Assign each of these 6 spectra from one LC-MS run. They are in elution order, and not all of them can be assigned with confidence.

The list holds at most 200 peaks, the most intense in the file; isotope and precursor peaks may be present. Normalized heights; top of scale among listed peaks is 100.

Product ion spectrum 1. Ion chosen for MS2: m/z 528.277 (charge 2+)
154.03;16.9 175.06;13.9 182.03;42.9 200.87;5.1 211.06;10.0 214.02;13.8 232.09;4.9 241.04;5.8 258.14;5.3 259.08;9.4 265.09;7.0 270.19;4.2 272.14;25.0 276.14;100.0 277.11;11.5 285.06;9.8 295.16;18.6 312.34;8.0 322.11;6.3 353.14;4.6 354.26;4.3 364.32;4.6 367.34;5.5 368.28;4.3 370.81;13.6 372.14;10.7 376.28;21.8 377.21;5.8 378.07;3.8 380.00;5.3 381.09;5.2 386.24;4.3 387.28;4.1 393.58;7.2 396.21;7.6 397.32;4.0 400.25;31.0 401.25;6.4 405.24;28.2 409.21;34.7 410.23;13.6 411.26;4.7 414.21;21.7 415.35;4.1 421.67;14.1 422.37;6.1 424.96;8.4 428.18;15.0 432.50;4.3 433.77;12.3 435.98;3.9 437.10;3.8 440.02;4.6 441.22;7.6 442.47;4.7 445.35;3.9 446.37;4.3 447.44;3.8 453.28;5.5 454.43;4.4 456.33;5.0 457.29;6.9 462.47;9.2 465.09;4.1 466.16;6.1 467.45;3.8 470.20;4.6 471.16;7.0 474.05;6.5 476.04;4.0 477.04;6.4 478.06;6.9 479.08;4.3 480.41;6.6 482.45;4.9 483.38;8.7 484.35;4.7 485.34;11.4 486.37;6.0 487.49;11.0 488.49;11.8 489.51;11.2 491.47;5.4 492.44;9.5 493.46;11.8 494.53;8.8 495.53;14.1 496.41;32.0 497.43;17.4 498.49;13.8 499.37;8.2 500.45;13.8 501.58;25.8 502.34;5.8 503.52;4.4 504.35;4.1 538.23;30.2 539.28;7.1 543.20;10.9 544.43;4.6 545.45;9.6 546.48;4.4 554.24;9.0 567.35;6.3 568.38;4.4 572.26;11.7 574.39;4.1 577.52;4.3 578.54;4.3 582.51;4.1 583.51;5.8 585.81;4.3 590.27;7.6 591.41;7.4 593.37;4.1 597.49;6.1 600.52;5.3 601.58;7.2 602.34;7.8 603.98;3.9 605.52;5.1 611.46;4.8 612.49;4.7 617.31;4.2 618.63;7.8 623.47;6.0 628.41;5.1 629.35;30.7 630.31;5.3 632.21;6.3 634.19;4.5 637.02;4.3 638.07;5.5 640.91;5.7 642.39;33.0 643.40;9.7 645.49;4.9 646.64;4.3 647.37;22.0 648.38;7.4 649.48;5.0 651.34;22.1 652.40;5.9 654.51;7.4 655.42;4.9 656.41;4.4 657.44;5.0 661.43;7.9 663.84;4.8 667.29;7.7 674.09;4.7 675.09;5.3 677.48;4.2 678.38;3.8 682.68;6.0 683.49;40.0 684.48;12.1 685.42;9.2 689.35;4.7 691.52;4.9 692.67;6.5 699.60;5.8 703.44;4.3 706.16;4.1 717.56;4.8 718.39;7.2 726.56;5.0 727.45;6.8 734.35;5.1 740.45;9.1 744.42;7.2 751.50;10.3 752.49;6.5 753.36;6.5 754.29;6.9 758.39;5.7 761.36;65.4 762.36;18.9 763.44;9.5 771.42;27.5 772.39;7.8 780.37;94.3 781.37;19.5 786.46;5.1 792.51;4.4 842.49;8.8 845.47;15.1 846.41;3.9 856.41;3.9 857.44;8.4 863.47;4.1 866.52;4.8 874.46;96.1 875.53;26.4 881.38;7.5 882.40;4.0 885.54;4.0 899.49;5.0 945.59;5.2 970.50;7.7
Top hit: [Formyl]-NAAEELKPR (40%) or anything else (60%)
Ion assignments: 175.06 -> y1 | 214.02 -> b2 | 272.14 -> y2 | 285.06 -> b3 | 400.25 -> y3 | 401.25 -> y3 isotope | 414.21 -> b4 | 415.35 -> b4 isotope | 543.20 -> b5 | 642.39 -> y5 | 643.40 -> y5 isotope | 771.42 -> y6 | 772.39 -> y6 isotope | 842.49 -> y7 | 881.38 -> b8 | 882.40 -> b8 isotope

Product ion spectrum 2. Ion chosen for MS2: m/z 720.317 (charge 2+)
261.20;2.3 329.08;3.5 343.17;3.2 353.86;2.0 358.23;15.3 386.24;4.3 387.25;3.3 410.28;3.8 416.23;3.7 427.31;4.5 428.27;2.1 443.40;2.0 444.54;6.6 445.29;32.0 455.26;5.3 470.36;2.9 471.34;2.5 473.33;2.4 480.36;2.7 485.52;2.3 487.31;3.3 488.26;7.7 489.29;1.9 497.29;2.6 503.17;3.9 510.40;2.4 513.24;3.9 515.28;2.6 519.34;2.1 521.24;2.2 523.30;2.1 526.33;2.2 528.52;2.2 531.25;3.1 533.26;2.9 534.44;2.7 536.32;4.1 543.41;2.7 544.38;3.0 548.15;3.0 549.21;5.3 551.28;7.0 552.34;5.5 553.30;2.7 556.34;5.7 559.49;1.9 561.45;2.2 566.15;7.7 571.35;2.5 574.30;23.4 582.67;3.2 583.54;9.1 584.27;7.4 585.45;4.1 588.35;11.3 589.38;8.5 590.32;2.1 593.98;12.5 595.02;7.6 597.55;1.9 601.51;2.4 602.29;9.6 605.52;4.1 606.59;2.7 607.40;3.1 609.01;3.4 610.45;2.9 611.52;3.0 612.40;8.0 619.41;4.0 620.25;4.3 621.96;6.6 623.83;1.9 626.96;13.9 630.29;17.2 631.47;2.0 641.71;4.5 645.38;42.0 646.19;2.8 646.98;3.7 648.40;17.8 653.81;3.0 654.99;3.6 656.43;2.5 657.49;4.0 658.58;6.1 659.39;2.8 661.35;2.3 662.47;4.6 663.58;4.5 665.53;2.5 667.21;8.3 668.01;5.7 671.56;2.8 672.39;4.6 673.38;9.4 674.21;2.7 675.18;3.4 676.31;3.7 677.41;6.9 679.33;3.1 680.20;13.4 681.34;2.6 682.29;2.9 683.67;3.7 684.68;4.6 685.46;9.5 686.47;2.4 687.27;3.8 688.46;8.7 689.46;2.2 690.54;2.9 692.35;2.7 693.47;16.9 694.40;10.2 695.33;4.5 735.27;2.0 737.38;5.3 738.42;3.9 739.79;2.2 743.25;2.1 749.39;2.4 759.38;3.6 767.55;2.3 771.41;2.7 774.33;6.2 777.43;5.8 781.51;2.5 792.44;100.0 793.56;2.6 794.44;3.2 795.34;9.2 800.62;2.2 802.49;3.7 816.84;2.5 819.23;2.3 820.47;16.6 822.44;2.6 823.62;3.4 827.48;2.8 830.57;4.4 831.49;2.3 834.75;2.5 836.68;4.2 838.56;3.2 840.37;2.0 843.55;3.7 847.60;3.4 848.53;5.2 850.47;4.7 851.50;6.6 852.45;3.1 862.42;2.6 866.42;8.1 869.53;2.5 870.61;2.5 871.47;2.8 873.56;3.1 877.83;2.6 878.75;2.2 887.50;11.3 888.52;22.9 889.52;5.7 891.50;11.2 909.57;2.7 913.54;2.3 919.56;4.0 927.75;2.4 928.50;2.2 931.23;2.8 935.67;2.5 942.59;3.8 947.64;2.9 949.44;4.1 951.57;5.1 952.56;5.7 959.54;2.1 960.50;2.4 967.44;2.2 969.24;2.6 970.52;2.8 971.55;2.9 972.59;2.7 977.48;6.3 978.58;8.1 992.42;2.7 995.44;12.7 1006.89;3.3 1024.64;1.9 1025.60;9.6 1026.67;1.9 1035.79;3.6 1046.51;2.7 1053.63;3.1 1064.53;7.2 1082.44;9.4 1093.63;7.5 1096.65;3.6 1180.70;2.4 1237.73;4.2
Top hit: DSGSS[Formyl]SVFAESPGGK (45%) or DSGSSS[Formyl]VFAESPGGK (40%) or anything else (15%)
Ion assignments (first sequence): 261.20 -> y3 | 358.23 -> y4 | 445.29 -> y5 | 521.24 -> a6 | 531.25 -> b6-18 | 549.21 -> b6 | 574.30 -> y6 | 630.29 -> b7-18 | 631.47 -> b7-18 isotope | 645.38 -> y7 | 646.19 -> y7 isotope | 648.40 -> b7 | 792.44 -> y8 | 793.56 -> y8 isotope | 795.34 -> b8 | 866.42 -> b9 | 891.50 -> y9 | 960.50 -> y10-18 | 978.58 -> y10 | 995.44 -> b10 | 1082.44 -> b11

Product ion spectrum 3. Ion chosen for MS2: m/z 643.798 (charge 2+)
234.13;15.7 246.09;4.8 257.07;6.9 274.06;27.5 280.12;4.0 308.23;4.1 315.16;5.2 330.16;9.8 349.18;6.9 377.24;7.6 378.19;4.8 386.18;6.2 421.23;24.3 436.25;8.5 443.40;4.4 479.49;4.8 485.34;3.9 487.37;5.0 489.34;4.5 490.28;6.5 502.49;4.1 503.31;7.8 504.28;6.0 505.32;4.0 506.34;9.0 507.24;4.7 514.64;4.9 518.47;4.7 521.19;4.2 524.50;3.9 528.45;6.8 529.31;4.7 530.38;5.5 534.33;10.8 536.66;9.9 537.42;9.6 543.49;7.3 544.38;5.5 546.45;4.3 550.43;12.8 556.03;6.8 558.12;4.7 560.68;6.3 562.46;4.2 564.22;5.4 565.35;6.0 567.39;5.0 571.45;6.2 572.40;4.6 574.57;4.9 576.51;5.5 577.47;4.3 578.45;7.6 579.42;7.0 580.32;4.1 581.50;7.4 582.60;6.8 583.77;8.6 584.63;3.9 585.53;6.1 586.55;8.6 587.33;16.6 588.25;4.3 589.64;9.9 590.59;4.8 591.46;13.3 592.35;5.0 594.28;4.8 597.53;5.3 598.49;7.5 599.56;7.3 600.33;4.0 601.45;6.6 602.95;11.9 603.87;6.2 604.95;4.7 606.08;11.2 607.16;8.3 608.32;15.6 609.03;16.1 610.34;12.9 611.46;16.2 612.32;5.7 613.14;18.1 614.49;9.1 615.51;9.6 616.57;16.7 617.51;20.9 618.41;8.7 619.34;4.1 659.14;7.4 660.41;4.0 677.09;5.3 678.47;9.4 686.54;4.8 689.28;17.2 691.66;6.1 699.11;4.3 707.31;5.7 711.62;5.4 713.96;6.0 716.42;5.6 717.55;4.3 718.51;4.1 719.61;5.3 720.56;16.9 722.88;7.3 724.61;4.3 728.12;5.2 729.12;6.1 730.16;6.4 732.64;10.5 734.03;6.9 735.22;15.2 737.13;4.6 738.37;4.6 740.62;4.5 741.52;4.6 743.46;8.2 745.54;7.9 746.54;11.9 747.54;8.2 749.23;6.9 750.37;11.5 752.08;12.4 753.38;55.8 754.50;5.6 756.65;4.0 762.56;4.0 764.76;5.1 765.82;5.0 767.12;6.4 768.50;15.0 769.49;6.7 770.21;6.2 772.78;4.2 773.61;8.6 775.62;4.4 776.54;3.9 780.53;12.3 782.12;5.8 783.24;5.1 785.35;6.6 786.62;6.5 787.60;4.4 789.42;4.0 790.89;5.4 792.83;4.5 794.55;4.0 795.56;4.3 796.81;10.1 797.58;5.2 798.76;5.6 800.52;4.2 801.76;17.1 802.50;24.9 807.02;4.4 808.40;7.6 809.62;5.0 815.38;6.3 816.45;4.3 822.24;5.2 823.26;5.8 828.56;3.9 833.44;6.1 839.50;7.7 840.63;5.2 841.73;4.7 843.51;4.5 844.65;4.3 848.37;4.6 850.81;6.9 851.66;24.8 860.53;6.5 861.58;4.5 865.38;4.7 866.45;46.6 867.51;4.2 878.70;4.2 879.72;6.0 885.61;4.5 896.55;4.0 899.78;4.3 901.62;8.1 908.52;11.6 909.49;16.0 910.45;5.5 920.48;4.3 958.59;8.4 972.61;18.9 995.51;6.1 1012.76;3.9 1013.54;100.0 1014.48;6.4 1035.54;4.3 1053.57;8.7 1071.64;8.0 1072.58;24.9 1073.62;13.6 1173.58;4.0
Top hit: LC[Carbamidomethyl]FLESTSN[Deamidated]SK (98%)
Ion assignments: 234.13 -> y2 | 274.06 -> b2 | 349.18 -> y3 | 421.23 -> b3 | 436.25 -> y4 | 506.34 -> a4 | 534.33 -> b4 | 587.33 -> y10(2+) | 750.37 -> b6 | 753.38 -> y7 | 754.50 -> y7 isotope | 833.44 -> b7-18 | 866.45 -> y8 | 867.51 -> y8 isotope | 920.48 -> b8-18 | 995.51 -> y9-18 | 1013.54 -> y9 | 1014.48 -> y9 isotope | 1053.57 -> b9 | 1173.58 -> y10

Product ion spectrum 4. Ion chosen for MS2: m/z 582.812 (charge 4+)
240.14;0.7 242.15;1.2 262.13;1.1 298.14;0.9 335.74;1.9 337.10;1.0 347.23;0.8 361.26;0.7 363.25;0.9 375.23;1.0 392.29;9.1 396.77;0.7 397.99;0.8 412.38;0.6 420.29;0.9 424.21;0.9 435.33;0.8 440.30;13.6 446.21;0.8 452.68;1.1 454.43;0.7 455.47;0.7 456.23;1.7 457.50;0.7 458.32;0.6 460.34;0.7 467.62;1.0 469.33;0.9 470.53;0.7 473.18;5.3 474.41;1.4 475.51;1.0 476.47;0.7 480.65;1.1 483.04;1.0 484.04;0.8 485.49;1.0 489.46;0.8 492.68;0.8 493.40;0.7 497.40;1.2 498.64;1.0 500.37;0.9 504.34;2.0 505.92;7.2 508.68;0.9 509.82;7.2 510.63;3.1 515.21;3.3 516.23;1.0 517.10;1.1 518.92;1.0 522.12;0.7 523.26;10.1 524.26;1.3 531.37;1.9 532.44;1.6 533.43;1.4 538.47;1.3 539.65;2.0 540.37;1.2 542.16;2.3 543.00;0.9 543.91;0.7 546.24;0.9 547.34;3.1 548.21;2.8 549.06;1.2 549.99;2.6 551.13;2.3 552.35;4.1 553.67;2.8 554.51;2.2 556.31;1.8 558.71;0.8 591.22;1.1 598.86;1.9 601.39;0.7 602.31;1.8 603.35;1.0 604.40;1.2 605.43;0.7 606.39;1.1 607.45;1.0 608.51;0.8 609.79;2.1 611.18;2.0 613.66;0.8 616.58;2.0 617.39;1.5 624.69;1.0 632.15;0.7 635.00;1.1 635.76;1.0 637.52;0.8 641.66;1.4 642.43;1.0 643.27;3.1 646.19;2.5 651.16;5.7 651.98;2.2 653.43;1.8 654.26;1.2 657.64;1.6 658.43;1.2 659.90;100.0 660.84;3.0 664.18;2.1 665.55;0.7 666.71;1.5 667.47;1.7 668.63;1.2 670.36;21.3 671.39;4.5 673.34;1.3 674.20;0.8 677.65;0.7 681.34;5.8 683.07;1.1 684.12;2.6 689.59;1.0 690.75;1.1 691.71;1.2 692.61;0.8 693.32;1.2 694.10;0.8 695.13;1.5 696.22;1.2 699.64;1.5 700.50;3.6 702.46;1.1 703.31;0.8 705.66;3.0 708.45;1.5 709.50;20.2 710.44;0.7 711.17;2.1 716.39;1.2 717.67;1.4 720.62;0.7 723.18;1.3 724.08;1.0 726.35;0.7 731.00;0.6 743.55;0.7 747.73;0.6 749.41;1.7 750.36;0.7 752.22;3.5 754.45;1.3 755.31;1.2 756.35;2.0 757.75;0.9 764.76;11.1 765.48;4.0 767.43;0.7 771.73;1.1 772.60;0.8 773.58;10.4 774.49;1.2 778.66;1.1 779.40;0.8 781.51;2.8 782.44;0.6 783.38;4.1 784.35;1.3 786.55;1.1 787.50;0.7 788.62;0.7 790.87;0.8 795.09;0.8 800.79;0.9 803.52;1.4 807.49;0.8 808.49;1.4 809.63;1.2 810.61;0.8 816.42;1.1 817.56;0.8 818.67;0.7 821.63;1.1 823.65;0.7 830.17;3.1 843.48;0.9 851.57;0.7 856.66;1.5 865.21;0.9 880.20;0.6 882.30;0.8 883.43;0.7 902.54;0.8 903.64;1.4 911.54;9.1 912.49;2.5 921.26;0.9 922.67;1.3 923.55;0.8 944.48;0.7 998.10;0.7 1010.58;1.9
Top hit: [Formyl]-RLPQFLQVPSNHEHIEVTR (75%) or anything else (25%)
Ion assignments: 392.29 -> b6(2+) | 440.30 -> y11(3+) | 523.26 -> b4 | 524.26 -> b4 isotope | 659.90 -> y11(2+) | 670.36 -> b5 | 671.39 -> b5 isotope | 709.50 -> y12(2+) | 764.76 -> y13-18(2+) or y13-17(2+) | 773.58 -> y13(2+) | 783.38 -> b6 | 784.35 -> b6 isotope | 830.17 -> y14(2+) | 911.54 -> b7 | 912.49 -> b7 isotope

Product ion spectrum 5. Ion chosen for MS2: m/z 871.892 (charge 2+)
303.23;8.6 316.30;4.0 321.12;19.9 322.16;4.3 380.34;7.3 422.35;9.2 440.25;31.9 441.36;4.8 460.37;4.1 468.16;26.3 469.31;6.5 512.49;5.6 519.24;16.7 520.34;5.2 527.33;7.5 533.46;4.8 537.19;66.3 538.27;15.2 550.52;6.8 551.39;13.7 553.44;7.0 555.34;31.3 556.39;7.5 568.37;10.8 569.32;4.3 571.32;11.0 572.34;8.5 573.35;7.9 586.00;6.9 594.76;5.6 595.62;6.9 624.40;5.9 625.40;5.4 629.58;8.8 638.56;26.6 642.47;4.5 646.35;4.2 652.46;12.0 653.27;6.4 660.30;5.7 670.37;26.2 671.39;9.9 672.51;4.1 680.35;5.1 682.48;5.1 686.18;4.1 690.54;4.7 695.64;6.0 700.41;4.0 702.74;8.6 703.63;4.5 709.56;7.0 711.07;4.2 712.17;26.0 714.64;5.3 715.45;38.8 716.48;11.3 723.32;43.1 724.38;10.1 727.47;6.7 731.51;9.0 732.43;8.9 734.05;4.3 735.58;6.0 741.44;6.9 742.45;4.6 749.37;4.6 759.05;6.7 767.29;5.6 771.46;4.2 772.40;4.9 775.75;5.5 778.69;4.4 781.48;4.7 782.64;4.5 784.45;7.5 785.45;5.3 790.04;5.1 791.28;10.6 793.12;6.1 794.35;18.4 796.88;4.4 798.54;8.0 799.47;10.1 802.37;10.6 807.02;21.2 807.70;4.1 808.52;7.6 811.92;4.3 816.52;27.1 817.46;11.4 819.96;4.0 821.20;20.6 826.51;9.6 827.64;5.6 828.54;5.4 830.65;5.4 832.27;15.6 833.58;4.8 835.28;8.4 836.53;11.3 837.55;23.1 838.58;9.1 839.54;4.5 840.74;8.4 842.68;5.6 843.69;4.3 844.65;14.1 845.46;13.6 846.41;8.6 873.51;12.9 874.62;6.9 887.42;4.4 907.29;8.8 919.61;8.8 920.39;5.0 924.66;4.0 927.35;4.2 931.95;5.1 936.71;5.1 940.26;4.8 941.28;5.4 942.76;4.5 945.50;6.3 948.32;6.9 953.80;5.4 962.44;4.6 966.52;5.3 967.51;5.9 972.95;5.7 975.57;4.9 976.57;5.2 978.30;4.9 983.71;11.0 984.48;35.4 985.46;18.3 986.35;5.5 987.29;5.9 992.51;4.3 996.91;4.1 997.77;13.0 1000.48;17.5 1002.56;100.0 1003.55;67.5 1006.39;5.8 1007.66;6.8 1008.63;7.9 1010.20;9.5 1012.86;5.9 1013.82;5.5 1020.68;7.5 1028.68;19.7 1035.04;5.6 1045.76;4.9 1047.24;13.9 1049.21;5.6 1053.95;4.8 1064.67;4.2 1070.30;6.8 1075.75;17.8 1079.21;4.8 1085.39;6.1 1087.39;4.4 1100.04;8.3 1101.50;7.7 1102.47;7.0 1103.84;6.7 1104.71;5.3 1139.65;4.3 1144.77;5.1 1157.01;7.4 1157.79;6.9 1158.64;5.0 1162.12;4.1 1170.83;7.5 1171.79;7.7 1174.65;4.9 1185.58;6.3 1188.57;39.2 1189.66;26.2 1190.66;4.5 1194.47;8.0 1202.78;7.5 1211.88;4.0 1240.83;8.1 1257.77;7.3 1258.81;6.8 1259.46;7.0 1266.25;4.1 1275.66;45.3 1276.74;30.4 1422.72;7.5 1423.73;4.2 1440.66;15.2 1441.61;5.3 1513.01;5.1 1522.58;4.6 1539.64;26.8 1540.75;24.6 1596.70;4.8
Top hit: [Formyl]-EYFSWEGTFQHVGK (90%)
Ion assignments: 303.23 -> y3 or b2-18 | 321.12 -> b2 | 422.35 -> y4-18 | 440.25 -> y4 or a3 | 468.16 -> b3 | 469.31 -> b3 isotope | 527.33 -> a4 | 537.19 -> b4-18 | 538.27 -> b4-18 isotope | 551.39 -> y5-17 | 555.34 -> b4 | 556.39 -> b4 isotope | 568.37 -> y5 | 569.32 -> y5 isotope | 638.56 -> y11(2+) | 715.45 -> y6 | 716.48 -> y6 isotope | 723.32 -> b5-18 | 724.38 -> b5-18 isotope | 741.44 -> b5 | 816.52 -> y7 | 817.46 -> y7 isotope | 927.35 -> b7 | 1002.56 -> y9 | 1003.55 -> y9 isotope | 1188.57 -> y10 | 1189.66 -> y10 isotope | 1275.66 -> y11 | 1276.74 -> y11 isotope | 1440.66 -> b11 | 1441.61 -> b11 isotope | 1539.64 -> b12 | 1540.75 -> b12 isotope | 1596.70 -> b13

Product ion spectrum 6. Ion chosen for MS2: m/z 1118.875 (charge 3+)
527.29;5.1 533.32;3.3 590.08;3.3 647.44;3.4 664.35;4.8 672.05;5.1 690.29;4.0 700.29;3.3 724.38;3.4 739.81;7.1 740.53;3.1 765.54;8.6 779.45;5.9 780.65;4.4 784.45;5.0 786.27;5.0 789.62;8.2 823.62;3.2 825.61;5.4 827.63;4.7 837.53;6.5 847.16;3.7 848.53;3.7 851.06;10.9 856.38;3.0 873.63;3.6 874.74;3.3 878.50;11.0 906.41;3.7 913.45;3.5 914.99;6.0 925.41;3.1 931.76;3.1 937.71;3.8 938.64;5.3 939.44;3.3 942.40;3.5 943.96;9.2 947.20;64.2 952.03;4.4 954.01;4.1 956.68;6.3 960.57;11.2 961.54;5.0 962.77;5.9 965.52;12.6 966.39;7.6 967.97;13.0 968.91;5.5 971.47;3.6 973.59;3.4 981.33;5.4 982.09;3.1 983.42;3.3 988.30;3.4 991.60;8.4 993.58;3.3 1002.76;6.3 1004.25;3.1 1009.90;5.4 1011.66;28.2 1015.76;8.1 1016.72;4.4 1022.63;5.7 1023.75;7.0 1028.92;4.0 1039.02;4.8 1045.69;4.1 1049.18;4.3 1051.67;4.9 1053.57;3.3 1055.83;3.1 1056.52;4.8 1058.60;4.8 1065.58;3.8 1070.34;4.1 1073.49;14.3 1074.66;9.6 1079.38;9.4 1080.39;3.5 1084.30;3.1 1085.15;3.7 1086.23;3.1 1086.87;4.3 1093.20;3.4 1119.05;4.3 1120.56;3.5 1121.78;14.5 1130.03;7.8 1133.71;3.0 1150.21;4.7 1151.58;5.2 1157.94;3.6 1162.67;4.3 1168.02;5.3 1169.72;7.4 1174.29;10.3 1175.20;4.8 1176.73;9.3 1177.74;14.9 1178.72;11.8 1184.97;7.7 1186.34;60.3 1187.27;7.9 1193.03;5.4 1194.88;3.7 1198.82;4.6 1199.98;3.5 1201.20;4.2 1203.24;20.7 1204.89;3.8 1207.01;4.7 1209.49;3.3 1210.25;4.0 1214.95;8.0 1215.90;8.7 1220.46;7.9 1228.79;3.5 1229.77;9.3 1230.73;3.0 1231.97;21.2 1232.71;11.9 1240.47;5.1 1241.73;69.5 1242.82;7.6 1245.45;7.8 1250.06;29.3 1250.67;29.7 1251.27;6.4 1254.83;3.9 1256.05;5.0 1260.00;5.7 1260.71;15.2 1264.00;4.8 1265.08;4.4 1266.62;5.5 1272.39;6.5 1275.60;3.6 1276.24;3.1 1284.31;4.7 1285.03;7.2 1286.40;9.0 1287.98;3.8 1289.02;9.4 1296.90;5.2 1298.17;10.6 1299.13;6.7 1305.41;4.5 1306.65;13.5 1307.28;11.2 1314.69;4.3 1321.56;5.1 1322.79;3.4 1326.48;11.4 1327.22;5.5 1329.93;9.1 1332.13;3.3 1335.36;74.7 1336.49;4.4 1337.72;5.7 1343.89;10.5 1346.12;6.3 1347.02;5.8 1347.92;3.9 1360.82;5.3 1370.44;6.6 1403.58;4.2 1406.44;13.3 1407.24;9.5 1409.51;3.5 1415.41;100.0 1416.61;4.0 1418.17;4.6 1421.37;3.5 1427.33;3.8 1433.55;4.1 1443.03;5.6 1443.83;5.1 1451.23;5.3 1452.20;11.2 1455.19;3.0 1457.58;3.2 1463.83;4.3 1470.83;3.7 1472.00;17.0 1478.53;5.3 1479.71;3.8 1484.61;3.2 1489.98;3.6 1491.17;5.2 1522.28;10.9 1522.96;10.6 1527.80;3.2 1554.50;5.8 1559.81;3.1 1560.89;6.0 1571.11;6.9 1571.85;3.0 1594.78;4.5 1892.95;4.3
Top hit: YFTIC[Carbamidomethyl]GLQEGYEPFAVNTNRDITMWLSK isolated at M+1 (99%)
Ion assignments: 533.32 -> y4 | 664.35 -> y5 | 765.54 -> y6 | 789.62 -> y13(2+) | 878.50 -> y7 | 943.96 -> y24(3+) | 947.20 -> y16(2+) | 965.52 -> b8-18 | 983.42 -> b8 | 993.58 -> y8 | 1011.66 -> y17(2+) | 1121.78 -> y19(2+) | 1186.34 -> y20(2+) | 1229.77 -> b21-18(2+) | 1250.06 -> y21(2+) | 1306.65 -> y22(2+) | 1335.36 -> y23(2+) | 1415.41 -> y24(2+) | 1472.00 -> y25(2+) | 1522.28 -> y26(2+) | 1892.95 -> y16

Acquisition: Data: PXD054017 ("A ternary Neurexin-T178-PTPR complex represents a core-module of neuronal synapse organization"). Organisms in this study: Mus musculus and Rattus norvegicus. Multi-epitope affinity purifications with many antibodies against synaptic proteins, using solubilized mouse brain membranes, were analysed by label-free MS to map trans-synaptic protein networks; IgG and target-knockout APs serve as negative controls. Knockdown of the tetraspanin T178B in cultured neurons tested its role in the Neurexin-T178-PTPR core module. The sample: material: brain membrane fraction; treatment: affinity purification with anti-GBRG2; method: Orbitrap Elite, CID top10. Digest: trypsin. Low-resolution MS/MS; allow 0.5 m/z on fragment masses.